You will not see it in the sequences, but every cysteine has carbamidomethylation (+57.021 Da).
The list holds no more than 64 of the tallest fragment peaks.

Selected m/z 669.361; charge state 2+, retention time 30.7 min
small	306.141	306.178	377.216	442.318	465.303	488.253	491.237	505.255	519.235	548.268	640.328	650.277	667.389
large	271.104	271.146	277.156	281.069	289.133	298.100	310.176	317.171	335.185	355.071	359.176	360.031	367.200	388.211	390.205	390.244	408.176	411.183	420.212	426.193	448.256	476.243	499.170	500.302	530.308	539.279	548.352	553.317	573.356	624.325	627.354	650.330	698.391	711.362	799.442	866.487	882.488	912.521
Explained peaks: y2 at 310.176; y3 at 367.200; y5 at 627.354; y6 at 698.391; y7 at 799.442; y8 at 912.521; b2 at 289.133; b3 at 426.193; b4 at 539.279; b5 at 640.328; b6 at 711.362; y8-NH3++ at 448.256; b3-H2O at 408.176; internal CH at 298.100; internal CHL at 411.183
Possible sequences:
1. KCHLTAFLGYK - high
Formula: C62H96N16O15S
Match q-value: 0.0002
Protein: 60S ribosomal protein L3 (LOC123447985, A0A8I6WZJ4)
Protein positions: 40-50
Observed mass: 1336.707 Da

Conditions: The sample originates from Hordeum vulgare. Cleavage enzyme: trypsin. Source instrument: maXis.